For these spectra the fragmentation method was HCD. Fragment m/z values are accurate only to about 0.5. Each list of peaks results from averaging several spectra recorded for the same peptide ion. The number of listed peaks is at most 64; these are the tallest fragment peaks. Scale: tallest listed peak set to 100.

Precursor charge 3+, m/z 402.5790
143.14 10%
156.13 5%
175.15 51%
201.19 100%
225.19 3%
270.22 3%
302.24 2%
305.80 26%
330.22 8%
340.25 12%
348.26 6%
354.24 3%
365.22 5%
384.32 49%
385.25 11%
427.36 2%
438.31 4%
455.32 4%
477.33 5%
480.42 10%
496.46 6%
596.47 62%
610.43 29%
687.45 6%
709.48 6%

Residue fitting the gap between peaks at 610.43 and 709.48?
A gap of 99.05 fits valine (V), residue mass 99.07.

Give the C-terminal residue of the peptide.
R = arginine.

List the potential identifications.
{"RNILVHGVAAR": "almost certain"}

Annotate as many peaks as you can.
596.47 -> b5+ | 175.15 -> y1+ | 384.32 -> b3+ | 610.43 -> y6+ | 305.80 -> y6++ | 385.25 -> b3+ isotope | 480.42 -> b4-NH3+ | 709.48 -> y7+

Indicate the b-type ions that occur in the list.
b3 and b5.